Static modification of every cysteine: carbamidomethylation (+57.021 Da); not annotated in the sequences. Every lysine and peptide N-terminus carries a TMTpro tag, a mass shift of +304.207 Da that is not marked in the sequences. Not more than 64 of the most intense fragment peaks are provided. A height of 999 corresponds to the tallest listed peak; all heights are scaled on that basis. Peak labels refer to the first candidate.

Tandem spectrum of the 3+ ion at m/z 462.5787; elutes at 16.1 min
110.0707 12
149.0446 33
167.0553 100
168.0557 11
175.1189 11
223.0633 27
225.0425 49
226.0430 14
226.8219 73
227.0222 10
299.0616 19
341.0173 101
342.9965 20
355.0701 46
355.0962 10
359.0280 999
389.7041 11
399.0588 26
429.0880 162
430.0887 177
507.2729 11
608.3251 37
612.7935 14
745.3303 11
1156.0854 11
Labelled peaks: 608.3251 -> y5, 110.0707 -> imm. H, 175.1189 -> y1, 507.2729 -> b2, 389.7041 -> b4 2+
Leading candidate: SDRDPQHAR [probable, 90%]
Chemical formula: C50[13C]7H93N19[15N]2O19 | Monoisotopic mass: 1384.7132 Da | Error: +0.8 ppm | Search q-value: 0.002 | Residues whose order the peaks leave open: S1-D2, R3-D4, P5-A8

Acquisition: Peptides were produced with trypsin as the protease. Instrument = Orbitrap Fusion Lumos.